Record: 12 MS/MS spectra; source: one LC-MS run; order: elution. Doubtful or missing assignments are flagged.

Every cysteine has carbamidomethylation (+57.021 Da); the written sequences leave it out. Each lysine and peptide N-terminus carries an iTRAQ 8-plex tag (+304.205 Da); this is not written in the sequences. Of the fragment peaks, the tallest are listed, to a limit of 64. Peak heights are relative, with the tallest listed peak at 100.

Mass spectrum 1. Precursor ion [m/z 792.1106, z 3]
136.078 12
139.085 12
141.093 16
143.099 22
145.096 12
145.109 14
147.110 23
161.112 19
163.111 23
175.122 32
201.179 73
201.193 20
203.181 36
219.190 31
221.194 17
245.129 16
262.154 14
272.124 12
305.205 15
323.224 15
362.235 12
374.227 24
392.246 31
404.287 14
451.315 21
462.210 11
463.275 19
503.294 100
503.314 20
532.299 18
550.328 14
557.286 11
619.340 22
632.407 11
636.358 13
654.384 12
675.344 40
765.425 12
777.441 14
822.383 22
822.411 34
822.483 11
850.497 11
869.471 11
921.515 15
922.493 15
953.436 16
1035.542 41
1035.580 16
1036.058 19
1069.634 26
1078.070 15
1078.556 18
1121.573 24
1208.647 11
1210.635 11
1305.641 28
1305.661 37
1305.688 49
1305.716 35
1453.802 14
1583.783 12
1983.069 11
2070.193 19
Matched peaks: 175.122 = y1 | 245.129 = y2-NH3 | 262.154 = y2 | 272.124 = int(PSS) | 392.246 = b1 | 463.275 = b2 | 503.294 = y5 | 532.299 = b3-H2O | 619.340 = b4-H2O | 675.344 = y7 | 822.411 = y8 | 850.497 = b11(2+) | 1069.634 = b5 | 1121.573 = y11 | 1208.647 = y12 | 1305.688 = y13 | 1983.069 = y17
Proposed sequence: SASSKPSSIVFGDAAVSR (99%)
Molecular formula: C89[13C]14H172N28[15N]2O33; Precursor error: -0.6 ppm; Cleavages seen: 10 of 17; Observed mass: 2373.310 Da

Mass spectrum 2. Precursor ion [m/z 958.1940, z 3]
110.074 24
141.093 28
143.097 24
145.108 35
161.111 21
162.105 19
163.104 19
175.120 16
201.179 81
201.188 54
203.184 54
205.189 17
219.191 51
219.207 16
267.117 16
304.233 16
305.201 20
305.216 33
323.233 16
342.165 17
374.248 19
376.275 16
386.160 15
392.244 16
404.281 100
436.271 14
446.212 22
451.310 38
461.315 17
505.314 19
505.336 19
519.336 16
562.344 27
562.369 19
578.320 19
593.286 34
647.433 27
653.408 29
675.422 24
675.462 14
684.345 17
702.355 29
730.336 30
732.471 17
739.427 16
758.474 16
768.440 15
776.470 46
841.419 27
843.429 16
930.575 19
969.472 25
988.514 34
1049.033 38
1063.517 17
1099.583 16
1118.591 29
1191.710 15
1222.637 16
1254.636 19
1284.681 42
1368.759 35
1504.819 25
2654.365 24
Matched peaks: 110.074 = immonium H | 404.281 = b1 | 446.212 = int(PGPHG) | 451.310 = y1 | 505.336 = b2 | 562.344 = b3 | 647.433 = a4 | 653.408 = y3 | 675.422 = b4 | 758.474 = b5-H2O | 768.440 = y4 | 776.470 = b5 | 988.514 = y6 | 1049.033 = y16(2+) | 1254.636 = y8 | 1368.759 = b11
Proposed sequence: VTGLTPGPHGFHLHEYGDTTK (99%)
Molecular formula: C116[13C]14H198N34[15N]2O37; Precursor error: +16.4 ppm; Cleavages seen: 11 of 20; Observed mass: 2871.560 Da

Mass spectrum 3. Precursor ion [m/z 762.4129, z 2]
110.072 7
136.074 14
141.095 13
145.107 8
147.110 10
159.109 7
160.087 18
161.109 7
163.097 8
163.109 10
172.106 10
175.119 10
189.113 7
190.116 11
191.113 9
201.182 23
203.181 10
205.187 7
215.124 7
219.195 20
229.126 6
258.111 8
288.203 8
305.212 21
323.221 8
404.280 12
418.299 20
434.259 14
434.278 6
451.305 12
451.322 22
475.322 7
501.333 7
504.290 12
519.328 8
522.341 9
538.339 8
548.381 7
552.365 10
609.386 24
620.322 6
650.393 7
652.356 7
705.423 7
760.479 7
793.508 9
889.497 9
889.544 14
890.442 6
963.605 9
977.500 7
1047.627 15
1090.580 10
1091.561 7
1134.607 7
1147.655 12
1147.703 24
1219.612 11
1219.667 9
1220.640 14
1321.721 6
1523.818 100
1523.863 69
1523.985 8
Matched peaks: 175.119 = y1 | 288.203 = y2 | 305.212 = cleaved tag | 434.259 = b1 | 890.442 = y8 | 977.500 = y9 | 1090.580 = y10 | 1523.818 = prec
Proposed sequence: EISALSDSELR (90%)
Molecular formula: C57[13C]7H110N17[15N]O24; Precursor error: -2.2 ppm; Cleavages seen: 5 of 10; Observed mass: 1522.811 Da

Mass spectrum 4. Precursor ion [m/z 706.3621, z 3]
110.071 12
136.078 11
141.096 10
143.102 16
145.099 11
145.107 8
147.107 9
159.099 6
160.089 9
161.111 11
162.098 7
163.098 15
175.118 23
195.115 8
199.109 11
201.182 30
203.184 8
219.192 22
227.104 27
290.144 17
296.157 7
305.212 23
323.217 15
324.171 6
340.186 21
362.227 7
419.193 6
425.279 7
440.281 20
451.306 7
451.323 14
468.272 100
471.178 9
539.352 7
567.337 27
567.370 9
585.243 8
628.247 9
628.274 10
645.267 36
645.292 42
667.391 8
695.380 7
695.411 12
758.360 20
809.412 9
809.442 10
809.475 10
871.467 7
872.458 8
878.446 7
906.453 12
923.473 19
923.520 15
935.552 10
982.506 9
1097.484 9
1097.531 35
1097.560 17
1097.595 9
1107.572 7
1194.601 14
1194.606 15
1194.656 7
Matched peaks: 136.078 = immonium Y | 175.118 = y1 | 290.144 = y2 | 305.212 = cleaved tag | 340.186 = int(PEL) | 419.193 = y3 | 440.281 = a1 | 468.272 = b1 | 539.352 = a2 | 567.337 = b2 | 628.247 = y5-NH3 | 645.292 = y5 | 695.411 = b3 | 758.360 = y6 | 809.442 = b4 | 871.467 = y7 | 906.453 = b5-NH3 | 923.473 = b5 | 1097.560 = y9 | 1194.601 = y10
Proposed sequence: YVQNNPPELIPEEDR (99%)
Molecular formula: C86[13C]7H145N24[15N]O31; Precursor error: -4.7 ppm; Cleavages seen: 12 of 14; From protein: Acetylornithine deacetylase (Ahy_B05g079769, A0A444ZAW8); Observed mass: 2116.064 Da

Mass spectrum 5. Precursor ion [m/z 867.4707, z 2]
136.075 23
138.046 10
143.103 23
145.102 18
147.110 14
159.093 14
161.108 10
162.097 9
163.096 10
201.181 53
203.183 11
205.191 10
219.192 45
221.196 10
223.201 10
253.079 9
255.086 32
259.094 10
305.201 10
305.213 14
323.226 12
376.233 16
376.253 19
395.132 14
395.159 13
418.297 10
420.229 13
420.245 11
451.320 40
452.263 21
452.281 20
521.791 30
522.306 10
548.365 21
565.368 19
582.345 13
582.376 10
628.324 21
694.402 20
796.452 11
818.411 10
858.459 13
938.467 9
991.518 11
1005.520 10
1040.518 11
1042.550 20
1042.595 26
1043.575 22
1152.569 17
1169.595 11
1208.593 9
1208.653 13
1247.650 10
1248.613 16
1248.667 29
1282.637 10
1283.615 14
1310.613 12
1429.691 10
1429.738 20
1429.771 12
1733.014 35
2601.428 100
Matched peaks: 305.213 = cleaved tag | 451.320 = y1 | 452.281 = b1 | 565.368 = b2 | 694.402 = b3 | 796.452 = y4 | 858.459 = prec-H2O(2+) | 938.467 = b5 | 1040.518 = y6 | 1152.569 = b7 | 1282.637 = y8 | 1283.615 = b8
Proposed sequence: FLEEDVDMK (99%)
Molecular formula: C63[13C]14H124N16[15N]2O24S; Precursor error: +5.9 ppm; Cleavages seen: 6 of 8; Observed mass: 1732.927 Da

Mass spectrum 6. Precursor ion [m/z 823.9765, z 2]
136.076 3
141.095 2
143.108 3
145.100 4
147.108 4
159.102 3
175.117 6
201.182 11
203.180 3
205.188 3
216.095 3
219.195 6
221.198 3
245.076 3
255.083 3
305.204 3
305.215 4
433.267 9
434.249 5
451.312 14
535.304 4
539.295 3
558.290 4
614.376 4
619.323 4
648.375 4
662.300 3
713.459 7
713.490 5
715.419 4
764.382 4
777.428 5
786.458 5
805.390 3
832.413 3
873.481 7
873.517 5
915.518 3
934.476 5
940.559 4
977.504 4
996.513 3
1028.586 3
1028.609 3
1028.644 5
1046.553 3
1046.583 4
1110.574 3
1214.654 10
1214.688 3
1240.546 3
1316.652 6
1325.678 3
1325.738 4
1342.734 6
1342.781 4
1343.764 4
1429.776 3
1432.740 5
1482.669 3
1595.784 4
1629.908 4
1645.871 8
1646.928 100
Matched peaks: 175.117 = y1 | 433.267 = b1 | 619.323 = b3 | 713.459 = y6 | 915.518 = y8 | 934.476 = b6 | 1028.609 = y9 | 1214.654 = y11 | 1646.928 = prec
Proposed sequence: QADLSDLLLQAR (90%)
Molecular formula: C64[13C]7H123N20[15N]O23; Precursor error: +4.8 ppm; Cleavages seen: 5 of 11; Observed mass: 1645.938 Da

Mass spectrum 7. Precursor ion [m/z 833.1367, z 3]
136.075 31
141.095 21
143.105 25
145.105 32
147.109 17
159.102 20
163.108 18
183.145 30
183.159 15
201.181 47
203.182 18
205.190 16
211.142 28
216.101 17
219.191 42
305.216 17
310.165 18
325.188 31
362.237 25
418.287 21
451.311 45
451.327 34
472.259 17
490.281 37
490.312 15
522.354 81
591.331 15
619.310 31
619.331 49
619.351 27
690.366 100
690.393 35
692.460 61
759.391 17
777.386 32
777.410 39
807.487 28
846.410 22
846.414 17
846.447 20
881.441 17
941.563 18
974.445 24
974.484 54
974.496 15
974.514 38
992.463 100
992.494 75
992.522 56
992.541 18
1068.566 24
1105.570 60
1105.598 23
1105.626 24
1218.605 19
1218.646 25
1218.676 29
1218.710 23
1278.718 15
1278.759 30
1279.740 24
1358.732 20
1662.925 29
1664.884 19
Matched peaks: 325.188 = int(PIN) | 362.237 = b1 | 451.311 = y1 | 522.354 = y2 | 591.331 = a3 | 619.331 = b3 | 690.366 = b4 | 692.460 = y4 | 759.391 = b5-H2O | 777.410 = b5 | 807.487 = y5 | 846.414 = b6-H2O | 974.484 = b7-H2O | 992.494 = b7 | 1105.570 = b8 | 1218.676 = b9 | 1278.718 = y9
Proposed sequence: GQEASSQILPINFDGLAK with an M+1 precursor (90%)
Molecular formula: C97[13C]14H182N28[15N]2O34; Cleavages seen: 11 of 17; Observed mass: 2496.388 Da (M+1 peak)

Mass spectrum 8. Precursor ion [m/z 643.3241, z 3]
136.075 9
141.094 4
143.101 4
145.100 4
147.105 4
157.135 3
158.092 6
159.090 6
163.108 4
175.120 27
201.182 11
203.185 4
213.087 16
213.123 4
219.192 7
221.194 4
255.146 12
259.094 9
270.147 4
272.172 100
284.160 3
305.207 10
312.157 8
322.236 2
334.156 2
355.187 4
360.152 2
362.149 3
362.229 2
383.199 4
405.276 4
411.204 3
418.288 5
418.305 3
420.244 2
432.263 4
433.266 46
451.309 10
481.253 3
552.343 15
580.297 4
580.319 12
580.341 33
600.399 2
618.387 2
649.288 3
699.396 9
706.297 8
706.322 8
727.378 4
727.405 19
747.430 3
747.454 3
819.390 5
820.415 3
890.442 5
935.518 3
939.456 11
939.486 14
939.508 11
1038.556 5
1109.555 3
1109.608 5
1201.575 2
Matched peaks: 158.092 = y1-NH3 | 175.120 = y1 | 213.087 = int(PD) | 255.146 = y2-NH3 | 272.172 = y2 | 312.157 = int(PDV) | 405.276 = a1 | 433.266 = b1 | 552.343 = a2 | 580.341 = b2 | 649.288 = y5 | 706.322 = y6 | 727.405 = b3 | 819.390 = y7 | 890.442 = y8 | 939.486 = b5 | 1038.556 = b6 | 1109.608 = b7 | 1201.575 = y11
Proposed sequence: QFFPDVAIGFDDPR (99%)
Molecular formula: C83[13C]7H130N21[15N]O25; Precursor error: -14.4 ppm; Cleavages seen: 10 of 13; Observed mass: 1926.950 Da

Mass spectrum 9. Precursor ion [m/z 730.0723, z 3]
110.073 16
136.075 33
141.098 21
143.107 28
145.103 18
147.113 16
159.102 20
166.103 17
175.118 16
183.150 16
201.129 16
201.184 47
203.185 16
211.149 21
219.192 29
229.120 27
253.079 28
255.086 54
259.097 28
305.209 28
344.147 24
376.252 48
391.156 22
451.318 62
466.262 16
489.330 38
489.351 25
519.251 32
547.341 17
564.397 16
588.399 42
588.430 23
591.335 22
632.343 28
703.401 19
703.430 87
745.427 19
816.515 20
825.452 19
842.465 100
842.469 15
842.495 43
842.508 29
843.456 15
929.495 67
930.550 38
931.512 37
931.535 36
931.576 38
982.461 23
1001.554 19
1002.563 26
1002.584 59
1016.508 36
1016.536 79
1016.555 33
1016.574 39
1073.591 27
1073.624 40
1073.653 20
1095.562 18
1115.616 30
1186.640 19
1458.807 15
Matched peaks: 175.118 = y1 | 344.147 = int(DLD) | 376.252 = b1 | 489.330 = b2 | 519.251 = y4 | 588.399 = b3 | 632.343 = y5 | 703.430 = b4 | 745.427 = y6 | 816.515 = b5 | 825.452 = y7-NH3 | 842.469 = y7 | 929.495 = y8 | 931.535 = b6 | 1002.584 = b7 | 1016.536 = y9 | 1073.624 = b8 | 1115.616 = y10 | 1186.640 = y11
Proposed sequence: ALVDLDAAVSSPLLTNER (99%)
Molecular formula: C88[13C]7H162N25[15N]O32; Precursor error: -4.7 ppm; Cleavages seen: 15 of 17; Observed mass: 2187.195 Da

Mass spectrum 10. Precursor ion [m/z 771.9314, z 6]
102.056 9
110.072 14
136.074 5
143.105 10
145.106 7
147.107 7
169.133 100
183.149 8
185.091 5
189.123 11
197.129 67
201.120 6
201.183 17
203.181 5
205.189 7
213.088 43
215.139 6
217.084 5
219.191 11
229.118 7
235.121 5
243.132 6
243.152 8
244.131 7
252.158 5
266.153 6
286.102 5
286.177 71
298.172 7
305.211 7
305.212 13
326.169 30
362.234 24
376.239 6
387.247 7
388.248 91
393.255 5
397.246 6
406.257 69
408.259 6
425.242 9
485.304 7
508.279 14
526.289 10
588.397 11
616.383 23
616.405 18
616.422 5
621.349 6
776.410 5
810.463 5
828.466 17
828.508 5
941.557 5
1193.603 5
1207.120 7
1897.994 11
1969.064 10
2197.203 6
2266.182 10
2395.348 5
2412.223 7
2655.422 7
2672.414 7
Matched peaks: 102.056 = immonium E | 110.072 = immonium H | 136.074 = immonium Y | 189.123 = y2 | 286.177 = y3 | 305.212 = cleaved tag | 326.169 = int(LPD) | 406.257 = b1 | 425.242 = int(PDIV) | 485.304 = b2-H2O | 526.289 = int(PDIVT) | 588.397 = a3 | 616.405 = b3 | 810.463 = b5-H2O | 828.466 = b5 | 941.557 = b6
Proposed sequence: TPLPDIVTIHPPKEEEDYIRPPAAVLSSEIEVPVPVA (60%)
Observed mass: 4625.545 Da

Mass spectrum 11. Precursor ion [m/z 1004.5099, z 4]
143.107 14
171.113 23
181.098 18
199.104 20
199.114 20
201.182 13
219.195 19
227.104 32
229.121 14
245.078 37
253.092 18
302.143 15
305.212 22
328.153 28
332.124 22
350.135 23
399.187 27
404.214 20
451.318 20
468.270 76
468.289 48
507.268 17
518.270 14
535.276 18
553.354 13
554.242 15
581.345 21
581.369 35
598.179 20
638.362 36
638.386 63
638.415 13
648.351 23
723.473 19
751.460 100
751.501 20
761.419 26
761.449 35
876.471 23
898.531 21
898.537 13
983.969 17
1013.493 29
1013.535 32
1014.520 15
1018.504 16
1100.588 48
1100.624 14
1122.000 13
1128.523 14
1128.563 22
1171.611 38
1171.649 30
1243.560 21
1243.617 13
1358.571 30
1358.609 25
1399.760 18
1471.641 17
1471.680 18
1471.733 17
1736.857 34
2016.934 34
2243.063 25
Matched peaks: 171.113 = int(IG) | 227.104 = int(PE) | 229.121 = int(ID) | 245.078 = int(DE) | 253.092 = int(DH) | 305.212 = cleaved tag | 328.153 = int(EPT) | 332.124 = int(FSD-H2O) | 350.135 = int(FSD) | 399.187 = int(PTEA) | 468.270 = b1 | 507.268 = y8(2+) | 553.354 = a2 | 554.242 = int(PEPTE) | 581.369 = b2 | 638.386 = b3 | 648.351 = y5 | 723.473 = a4 | 751.460 = b4 | 761.419 = y6 | 876.471 = y7 | 898.531 = b5 | 1013.535 = y8 | 1100.588 = b7 | 1122.000 = y19(2+) | 1128.563 = y9 | 1171.611 = b8 | 1243.560 = y10 | 1358.609 = y11 | 1399.760 = b10 | 1471.680 = y12 | 2016.934 = y17 | 2243.063 = y19
Proposed sequence: YIGIFSDAIDEIMPEPTEAFIDDDHDILMTQR (99%)
Molecular formula: C171[13C]7H272N41[15N]O59S2; Precursor error: +22.0 ppm; Cleavages seen: 18 of 31; Observed mass: 4014.010 Da

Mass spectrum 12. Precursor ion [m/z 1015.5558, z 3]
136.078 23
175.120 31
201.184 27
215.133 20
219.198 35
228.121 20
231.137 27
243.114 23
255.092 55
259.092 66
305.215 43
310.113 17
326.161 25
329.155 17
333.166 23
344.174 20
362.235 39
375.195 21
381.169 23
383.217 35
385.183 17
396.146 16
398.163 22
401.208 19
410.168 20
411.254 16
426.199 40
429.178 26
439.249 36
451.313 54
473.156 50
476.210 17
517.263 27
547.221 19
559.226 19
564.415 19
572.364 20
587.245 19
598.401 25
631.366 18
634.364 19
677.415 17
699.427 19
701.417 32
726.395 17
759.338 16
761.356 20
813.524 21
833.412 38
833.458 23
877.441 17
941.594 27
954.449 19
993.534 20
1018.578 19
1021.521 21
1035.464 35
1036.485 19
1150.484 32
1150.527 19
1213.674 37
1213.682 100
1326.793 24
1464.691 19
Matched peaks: 175.120 = y1 | 305.215 = cleaved tag | 362.235 = b1 | 572.364 = b3 | 813.524 = b5 | 833.412 = y7 | 1035.464 = y9 | 1150.484 = y10 | 1213.682 = b9 | 1326.793 = b10
Proposed sequence: GPIQIQSNALAALEAIDSDVAEEVMR (90%)
Molecular formula: C123[13C]7H218N35[15N]O45S; Precursor error: +21.4 ppm; Cleavages seen: 9 of 25; Observed mass: 3043.646 Da

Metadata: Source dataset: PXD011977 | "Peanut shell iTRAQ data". Sample origin: Arachis hypogaea. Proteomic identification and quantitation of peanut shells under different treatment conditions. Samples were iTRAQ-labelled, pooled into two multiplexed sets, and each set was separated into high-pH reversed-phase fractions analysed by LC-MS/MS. The sample: run type: fraction series; material: shell; extract: high-pH reversed-phase peptide fraction; itraq channels: mixed treatment conditions. Proteins were subjected to digestion with trypsin. Analysis was carried out on TripleTOF 5600.